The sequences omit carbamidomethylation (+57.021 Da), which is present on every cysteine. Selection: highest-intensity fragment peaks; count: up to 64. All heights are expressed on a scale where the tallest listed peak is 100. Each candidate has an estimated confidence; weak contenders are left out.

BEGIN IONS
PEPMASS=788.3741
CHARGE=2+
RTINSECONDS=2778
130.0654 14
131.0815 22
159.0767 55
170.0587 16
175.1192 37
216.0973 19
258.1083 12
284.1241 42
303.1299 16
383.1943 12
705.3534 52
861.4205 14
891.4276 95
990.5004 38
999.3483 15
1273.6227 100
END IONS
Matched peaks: [(175.1192, "y1 +R"), (705.3534, "y6"), (891.4276, "y7 +W"), (990.5004, "y8 +V"), (1273.6227, "y11 +PDA"), (159.0767, "b2 +SA"), (216.0973, "b3 +G"), (303.1299, "b4 +S"), (131.0815, "a2"), (284.1241, "PDA internal"), (383.1943, "PDAV internal")]
Proposed sequence: SAGSPDAVWSDQVTR
Probability correct: 99%
Mods: none | Molecular formula: C66H102N20O25 | Intensity explained: 87% | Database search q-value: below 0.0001 | Stretches of unproven order: S1-A2, P5-A7, S10-T14

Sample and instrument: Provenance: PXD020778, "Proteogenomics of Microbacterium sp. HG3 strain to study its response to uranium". The sample was obtained from Microbacterium sp. Conditions of this sample: strain: HG3. The digesting enzyme was trypsin. The experiment used Q Exactive HF as its mass spectrometer.